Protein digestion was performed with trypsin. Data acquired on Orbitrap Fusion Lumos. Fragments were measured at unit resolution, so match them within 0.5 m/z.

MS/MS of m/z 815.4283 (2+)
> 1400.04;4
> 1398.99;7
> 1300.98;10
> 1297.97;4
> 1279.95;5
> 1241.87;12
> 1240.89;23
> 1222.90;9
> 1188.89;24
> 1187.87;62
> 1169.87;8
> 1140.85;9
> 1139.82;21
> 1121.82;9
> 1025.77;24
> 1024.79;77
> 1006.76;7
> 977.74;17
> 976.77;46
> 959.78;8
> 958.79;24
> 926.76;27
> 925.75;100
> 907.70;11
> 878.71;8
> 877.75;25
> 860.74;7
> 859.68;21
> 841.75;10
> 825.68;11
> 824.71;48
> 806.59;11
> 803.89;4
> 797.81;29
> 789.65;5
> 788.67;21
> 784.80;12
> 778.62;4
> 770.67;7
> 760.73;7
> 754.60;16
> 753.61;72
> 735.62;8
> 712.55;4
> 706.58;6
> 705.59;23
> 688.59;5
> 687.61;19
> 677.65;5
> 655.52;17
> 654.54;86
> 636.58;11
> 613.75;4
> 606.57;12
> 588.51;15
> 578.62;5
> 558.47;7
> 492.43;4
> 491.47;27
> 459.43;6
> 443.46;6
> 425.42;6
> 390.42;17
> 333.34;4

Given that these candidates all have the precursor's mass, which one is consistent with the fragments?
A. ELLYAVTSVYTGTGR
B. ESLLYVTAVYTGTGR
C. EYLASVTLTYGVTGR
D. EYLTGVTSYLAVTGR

B
The number of matched b and y ions is 11 for A, 20 for B, 5 for C and 4 for D.

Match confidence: 0.99
Peak identities:
m/z 333.34: y3
m/z 390.42: y4
m/z 425.42: b4-H2O
m/z 443.46: b4
m/z 491.47: y5
m/z 492.43: y5 isotope
m/z 578.62: a5
m/z 588.51: b5-H2O
m/z 606.57: b5
m/z 636.58: y6-H2O
m/z 654.54: y6
m/z 655.52: y6 isotope
m/z 677.65: a6
m/z 687.61: b6-H2O
m/z 705.59: b6
m/z 706.58: b6 isotope
m/z 735.62: y7-H2O
m/z 753.61: y7
m/z 754.60: y7 isotope
m/z 778.62: a7
m/z 788.67: b7-H2O
m/z 824.71: y8
m/z 825.68: y8 isotope
m/z 859.68: b8-H2O
m/z 860.74: b8-H2O isotope
m/z 877.75: b8
m/z 878.71: b8 isotope
m/z 907.70: y9-H2O
m/z 925.75: y9
m/z 926.76: y9 isotope
m/z 958.79: b9-H2O
m/z 959.78: b9-H2O isotope
m/z 976.77: b9
m/z 977.74: b9 isotope
m/z 1006.76: y10-H2O
m/z 1024.79: y10
m/z 1025.77: y10 isotope
m/z 1121.82: b10-H2O
m/z 1139.82: b10
m/z 1140.85: b10 isotope
m/z 1169.87: y11-H2O
m/z 1187.87: y11
m/z 1188.89: y11 isotope
m/z 1222.90: b11-H2O
m/z 1240.89: b11
m/z 1241.87: b11 isotope
m/z 1279.95: b12-H2O
m/z 1297.97: b12
m/z 1300.98: y12
m/z 1398.99: b13
m/z 1400.04: b13 isotope